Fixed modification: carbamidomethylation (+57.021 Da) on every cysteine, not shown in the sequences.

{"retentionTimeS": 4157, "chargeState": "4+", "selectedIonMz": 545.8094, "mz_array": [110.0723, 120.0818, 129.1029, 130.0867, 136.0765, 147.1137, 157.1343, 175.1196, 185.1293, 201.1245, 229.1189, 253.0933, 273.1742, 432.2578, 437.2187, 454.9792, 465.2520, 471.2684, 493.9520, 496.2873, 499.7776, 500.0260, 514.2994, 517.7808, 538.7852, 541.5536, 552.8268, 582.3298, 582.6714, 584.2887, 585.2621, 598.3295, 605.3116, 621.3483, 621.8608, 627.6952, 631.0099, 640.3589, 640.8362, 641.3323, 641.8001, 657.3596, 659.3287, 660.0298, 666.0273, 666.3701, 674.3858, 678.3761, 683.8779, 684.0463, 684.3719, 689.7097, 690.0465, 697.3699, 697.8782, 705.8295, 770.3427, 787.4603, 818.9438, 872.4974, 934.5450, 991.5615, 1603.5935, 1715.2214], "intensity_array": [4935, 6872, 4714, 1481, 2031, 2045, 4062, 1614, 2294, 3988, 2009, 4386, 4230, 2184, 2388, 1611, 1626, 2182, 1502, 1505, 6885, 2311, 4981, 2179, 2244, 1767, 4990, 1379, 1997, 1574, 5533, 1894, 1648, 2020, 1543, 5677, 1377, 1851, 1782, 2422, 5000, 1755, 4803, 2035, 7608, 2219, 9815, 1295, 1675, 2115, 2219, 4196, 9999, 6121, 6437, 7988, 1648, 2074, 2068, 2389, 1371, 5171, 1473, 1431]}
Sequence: LADHFGGKLHLGFIEIREK
Probability correct: 70%
Alternative assignments: LADHFGGKLHLGFIQ[Deamidated]IREK (prob. 20%)
The evidence is split between these peptides.
Measured neutral mass: 2179.208 Da
Annotation, taking the likeliest candidate: 110.07 [immonium H], 120.08 [immonium F], 129.10 [y1-18], 130.09 [y1-17], 147.11 [y1], 157.13 [a2], 185.13 [b2], 253.09 [internal-DH], 273.17 [y4^2], 432.26 [y3], 437.22 [b4], 465.25 [b13^3], 496.29 [y8^2], 499.78 [y17^4], 500.03 [y17^4+i], 538.79 [b10^2], 541.55 [parent-17^4], 552.83 [y9^2], 584.29 [b5], 621.35 [y10^2], 627.70 [y16^3], 657.36 [y5-17], 666.03 [y17^3], 674.39 [y5], 689.71 [y18^3], 690.05 [y18^3+i], 697.37 [b13^2], 697.88 [b13^2+i], 787.46 [y6], 872.50 [y15^2], 934.55 [y7], 991.56 [y8]

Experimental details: Sample organism: Homo sapiens. Peptides were produced with trypsin as the protease. Fragmentation used: HCD.